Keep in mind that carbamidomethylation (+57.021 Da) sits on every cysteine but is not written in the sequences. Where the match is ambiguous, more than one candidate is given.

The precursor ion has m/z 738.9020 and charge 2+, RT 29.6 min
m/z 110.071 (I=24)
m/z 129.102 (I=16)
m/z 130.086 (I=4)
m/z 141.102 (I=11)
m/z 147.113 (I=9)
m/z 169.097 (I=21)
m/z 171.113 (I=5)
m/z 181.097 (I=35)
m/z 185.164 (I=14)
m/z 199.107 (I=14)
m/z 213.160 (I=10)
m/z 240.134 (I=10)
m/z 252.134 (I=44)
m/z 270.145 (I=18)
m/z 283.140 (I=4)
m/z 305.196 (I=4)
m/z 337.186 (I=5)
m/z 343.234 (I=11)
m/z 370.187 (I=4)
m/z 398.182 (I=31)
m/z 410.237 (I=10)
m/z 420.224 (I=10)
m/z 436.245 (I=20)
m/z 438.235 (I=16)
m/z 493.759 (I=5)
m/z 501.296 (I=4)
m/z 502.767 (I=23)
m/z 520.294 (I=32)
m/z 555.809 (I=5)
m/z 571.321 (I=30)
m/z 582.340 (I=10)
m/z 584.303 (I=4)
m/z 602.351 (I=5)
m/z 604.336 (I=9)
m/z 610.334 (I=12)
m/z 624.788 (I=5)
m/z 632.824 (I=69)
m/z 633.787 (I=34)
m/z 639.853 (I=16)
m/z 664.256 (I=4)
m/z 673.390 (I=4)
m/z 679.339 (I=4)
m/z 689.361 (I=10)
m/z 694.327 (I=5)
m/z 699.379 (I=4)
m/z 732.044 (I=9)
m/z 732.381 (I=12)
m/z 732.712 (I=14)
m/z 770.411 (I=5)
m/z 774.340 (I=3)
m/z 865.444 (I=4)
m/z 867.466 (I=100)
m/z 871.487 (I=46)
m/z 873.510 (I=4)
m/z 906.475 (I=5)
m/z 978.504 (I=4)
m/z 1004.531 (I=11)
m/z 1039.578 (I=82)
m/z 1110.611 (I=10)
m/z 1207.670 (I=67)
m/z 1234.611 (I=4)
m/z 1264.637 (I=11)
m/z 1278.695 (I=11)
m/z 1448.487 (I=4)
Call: PTAPAPAPTATSAPVK, probability 90%
Chemical formula: C66H109N17O21
Mass error: -6.1 ppm
Explained intensity: 52%
Cleavages seen: 10 of 15
Species: Homo sapiens
Precursor neutral mass: 1475.789 Da
What each peak is:
- y11, 1039.578
- y13, 1207.670
- y9, 871.487
- b3-H2O, 252.134
- b2-H2O, 181.097
- y11++, 520.294
- internal AP, 169.097
- y9++, 436.245
- b3, 270.145
- b5, 438.235
- y1-H2O, 129.102
- y14++, 639.853
- b2, 199.107
- y14, 1278.695
- y3, 343.234
- internal AP-CO, 141.102
- b5-H2O, 420.224
- internal APA, 240.134
- y12, 1110.611
- a5, 410.237
- y1, 147.113
- y13++, 604.336
- internal APAP, 337.186
- a2, 171.113
- y6, 602.351
- y12++, 555.809
- y1-NH3, 130.086
- y5, 501.296
- y7, 673.390

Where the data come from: This one is from Homo sapiens. How were the ions fragmented? By HCD.